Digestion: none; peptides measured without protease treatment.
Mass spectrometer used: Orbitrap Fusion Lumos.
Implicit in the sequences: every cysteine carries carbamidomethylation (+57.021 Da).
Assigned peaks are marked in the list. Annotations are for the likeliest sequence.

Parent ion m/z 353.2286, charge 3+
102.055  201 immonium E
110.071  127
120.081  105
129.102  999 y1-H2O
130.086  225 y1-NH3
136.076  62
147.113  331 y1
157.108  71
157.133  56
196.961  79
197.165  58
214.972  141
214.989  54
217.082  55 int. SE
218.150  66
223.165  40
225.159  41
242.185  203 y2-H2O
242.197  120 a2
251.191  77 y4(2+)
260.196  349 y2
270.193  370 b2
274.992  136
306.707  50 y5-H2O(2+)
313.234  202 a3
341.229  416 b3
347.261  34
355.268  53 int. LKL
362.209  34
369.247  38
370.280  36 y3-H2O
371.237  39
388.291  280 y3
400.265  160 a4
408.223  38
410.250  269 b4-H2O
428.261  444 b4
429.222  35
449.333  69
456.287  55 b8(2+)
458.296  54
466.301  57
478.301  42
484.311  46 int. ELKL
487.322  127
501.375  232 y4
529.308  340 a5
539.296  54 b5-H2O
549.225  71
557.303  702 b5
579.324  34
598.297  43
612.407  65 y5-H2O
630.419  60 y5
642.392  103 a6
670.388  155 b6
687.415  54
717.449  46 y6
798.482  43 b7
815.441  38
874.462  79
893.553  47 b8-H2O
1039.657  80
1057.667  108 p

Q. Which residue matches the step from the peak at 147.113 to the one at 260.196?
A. Gap 113.083: leucine or isoleucine (L/I), residue mass 113.084.

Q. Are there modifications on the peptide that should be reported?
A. No reportable modification.

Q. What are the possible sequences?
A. RIASELKLK
Conf.: high

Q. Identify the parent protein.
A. N-acetylaspartylglutamate synthase A (RIMKLA, Q8IXN7), residues 383 to 391.

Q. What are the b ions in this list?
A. b2, b3, b4, b5, b6, b7 and b8.

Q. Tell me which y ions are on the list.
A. y1, y2, y3, y4, y5 and y6.